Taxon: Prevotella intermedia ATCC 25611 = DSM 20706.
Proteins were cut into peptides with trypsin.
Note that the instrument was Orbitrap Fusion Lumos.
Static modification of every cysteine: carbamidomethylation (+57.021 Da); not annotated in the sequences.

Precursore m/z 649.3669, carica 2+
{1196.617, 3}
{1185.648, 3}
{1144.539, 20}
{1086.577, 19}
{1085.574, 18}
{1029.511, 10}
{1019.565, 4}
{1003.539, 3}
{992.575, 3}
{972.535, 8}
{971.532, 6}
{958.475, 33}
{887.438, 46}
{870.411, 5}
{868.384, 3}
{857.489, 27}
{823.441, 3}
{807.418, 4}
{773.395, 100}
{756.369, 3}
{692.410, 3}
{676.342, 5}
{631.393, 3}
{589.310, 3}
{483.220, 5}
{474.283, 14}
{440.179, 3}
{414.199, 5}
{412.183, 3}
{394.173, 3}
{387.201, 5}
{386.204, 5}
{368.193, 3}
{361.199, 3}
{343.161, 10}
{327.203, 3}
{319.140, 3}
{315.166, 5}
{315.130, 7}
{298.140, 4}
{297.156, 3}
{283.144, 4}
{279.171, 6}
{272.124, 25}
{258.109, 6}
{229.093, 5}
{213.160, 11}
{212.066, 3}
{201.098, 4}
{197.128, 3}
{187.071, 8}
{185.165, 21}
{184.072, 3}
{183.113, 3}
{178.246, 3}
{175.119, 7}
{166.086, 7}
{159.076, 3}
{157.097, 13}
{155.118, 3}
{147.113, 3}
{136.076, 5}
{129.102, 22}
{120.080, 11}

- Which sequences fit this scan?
  IVNNPERPVLF
Confidence in the match: 99%
Runners-up: none found

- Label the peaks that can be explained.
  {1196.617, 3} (?)
{1185.648, 3} (?)
{1144.539, 20} (?)
{1086.577, 19} (y9 M+1)
{1085.574, 18} (y9)
{1029.511, 10} (?)
{1019.565, 4} (b9)
{1003.539, 3} (?)
{992.575, 3} (?)
{972.535, 8} (?)
{971.532, 6} (y8)
{958.475, 33} (?)
{887.438, 46} (?)
{870.411, 5} (?)
{868.384, 3} (?)
{857.489, 27} (y7)
{823.441, 3} (b7)
{807.418, 4} (?)
{773.395, 100} (?)
{756.369, 3} (?)
{692.410, 3} (int(PERPVL))
{676.342, 5} (?)
{631.393, 3} (y5)
{589.310, 3} (?)
{483.220, 5} (?)
{474.283, 14} (?)
{440.179, 3} (?)
{414.199, 5} (?)
{412.183, 3} (?)
{394.173, 3} (?)
{387.201, 5} (?)
{386.204, 5} (?)
{368.193, 3} (?)
{361.199, 3} (?)
{343.161, 10} (?)
{327.203, 3} (b3)
{319.140, 3} (?)
{315.166, 5} (?)
{315.130, 7} (?)
{298.140, 4} (?)
{297.156, 3} (?)
{283.144, 4} (?)
{279.171, 6} (y2)
{272.124, 25} (?)
{258.109, 6} (?)
{229.093, 5} (?)
{213.160, 11} (b2)
{212.066, 3} (?)
{201.098, 4} (?)
{197.128, 3} (?)
{187.071, 8} (?)
{185.165, 21} (a2)
{184.072, 3} (?)
{183.113, 3} (?)
{178.246, 3} (?)
{175.119, 7} (?)
{166.086, 7} (y1)
{159.076, 3} (?)
{157.097, 13} (?)
{155.118, 3} (?)
{147.113, 3} (?)
{136.076, 5} (?)
{129.102, 22} (?)
{120.080, 11} (F immonium)

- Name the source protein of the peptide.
  DUF3417 domain-containing protein (CTM62_06735, A0A2D3L7M1), residues 527 to 537 (not unique: other genes encoding it, 13).

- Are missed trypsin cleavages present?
  Missed cleavages: none.

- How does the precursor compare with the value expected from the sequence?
  Theoretical m/z 649.3668; mass error +0.2 ppm.